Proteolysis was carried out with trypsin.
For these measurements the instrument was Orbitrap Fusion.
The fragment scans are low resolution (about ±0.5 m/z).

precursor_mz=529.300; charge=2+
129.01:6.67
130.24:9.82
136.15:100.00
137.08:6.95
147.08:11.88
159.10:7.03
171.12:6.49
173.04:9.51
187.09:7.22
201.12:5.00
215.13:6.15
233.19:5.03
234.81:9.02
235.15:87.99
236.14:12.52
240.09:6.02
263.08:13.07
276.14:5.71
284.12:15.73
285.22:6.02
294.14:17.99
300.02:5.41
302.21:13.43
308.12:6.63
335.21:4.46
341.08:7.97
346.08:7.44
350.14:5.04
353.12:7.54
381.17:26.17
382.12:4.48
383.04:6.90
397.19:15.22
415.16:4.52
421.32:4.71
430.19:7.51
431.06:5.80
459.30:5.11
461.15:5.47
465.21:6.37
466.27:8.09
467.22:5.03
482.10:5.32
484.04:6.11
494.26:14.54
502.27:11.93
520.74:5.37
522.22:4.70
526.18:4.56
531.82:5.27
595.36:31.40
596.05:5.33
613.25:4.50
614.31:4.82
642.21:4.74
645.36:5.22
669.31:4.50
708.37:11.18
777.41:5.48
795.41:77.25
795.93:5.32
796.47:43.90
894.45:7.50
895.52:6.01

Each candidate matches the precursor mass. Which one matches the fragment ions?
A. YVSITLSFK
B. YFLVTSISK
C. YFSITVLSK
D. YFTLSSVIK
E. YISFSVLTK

The answer is A, YVSITLSFK. b and y ions with a match: 10 for A, 2 for B, 2 for C, 2 for D and 2 for E.

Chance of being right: 0.99
Fragment annotation:
  147.08 y1 +K
  294.14 y2 +F
  381.17 y3 +S
  494.26 y4 +L
  595.36 y5 +T
  708.37 y6 +I
  795.41 y7 +S
  894.45 y8 +V
  263.08 b2 +YV
  350.14 b3 +S
  276.14 y2-H2O
  777.41 y7-H2O
  235.15 a2
  382.12 y3 M+1